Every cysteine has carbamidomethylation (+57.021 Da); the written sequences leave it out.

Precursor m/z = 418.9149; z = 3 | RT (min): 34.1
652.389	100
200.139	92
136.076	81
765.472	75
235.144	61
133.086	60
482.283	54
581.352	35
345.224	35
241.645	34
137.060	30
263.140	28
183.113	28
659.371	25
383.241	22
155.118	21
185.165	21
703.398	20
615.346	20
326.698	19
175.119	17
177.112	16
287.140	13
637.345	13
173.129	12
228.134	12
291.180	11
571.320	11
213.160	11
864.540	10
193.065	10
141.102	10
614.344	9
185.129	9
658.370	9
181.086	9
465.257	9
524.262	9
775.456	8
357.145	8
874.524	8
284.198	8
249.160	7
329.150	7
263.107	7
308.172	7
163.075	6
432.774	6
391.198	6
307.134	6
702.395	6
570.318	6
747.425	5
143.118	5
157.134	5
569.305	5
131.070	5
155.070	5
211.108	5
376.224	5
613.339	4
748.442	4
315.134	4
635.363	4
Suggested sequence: NLYVIAVHGIR
P(correct): 99%
PTMs: none
Formula: C58H95N17O14
Precursor mass error: -1.2 ppm
Share of listed intensity explained: 65%
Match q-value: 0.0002
Neutral mass: 1253.723 Da
Peak assignments:
652.389	100 <y6+>
200.139	92 <a2+>
136.076	81 <Imm-Y>
765.472	75 <y7+>
235.144	61 <int(YV-CO)>
133.086	60 <n/a>
482.283	54 <y4+>
581.352	35 <y5+>
345.224	35 <y3+>
241.645	34 <y4++>
137.060	30 <n/a>
263.140	28 <int(YV)>
183.113	28 <n/a>
659.371	25 <n/a>
383.241	22 <y7++>
155.118	21 <n/a>
185.165	21 <int(VI-CO)>
703.398	20 <n/a>
615.346	20 <n/a>
326.698	19 <y6++>
175.119	17 <y1+>
177.112	16 <n/a>
287.140	13 <n/a>
637.345	13 <n/a>
173.129	12 <n/a>
228.134	12 <b2+>
291.180	11 <y5++>
571.320	11 <n/a>
213.160	11 <int(VI)>
864.540	10 <y8+>
193.065	10 <n/a>
141.102	10 <n/a>
614.344	9 <n/a>
185.129	9 <int(IA)>
658.370	9 <n/a>
181.086	9 <n/a>
465.257	9 <y4-NH3+>
524.262	9 <n/a>
775.456	8 <n/a>
357.145	8 <n/a>
874.524	8 <n/a>
284.198	8 <int(VIA)>
249.160	7 <n/a>
329.150	7 <n/a>
263.107	7 <n/a>
308.172	7 <int(AVH)>
163.075	6 <n/a>
432.774	6 <y8++>
391.198	6 <b3+>
307.134	6 <n/a>
702.395	6 <n/a>
570.318	6 <n/a>
747.425	5 <n/a>
143.118	5 <n/a>
157.134	5 <int(IA-CO)>
569.305	5 <n/a>
131.070	5 <n/a>
155.070	5 <n/a>
211.108	5 <b2-NH3+>
376.224	5 <int(LYV)>
613.339	4 <n/a>
748.442	4 <y7-NH3+>
315.134	4 <n/a>
635.363	4 <y6-NH3+>

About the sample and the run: Sample origin: Drosophila melanogaster. TurboID proximity labeling in Drosophila ovaries was used to map the proximal proteome of the piRNA biogenesis endoribonuclease Zucchini (Zuc). Biotinylated peptides from ovaries expressing Zuc-TurboID were compared with a control TurboID construct, here a nuclear export signal (NES) TurboID. Experimental condition: material: ovary; extract: streptavidin-enriched biotinylated peptides. The protein sample was treated with trypsin for digestion. Fragmentation by HCD; spectra measured on Orbitrap Eclipse.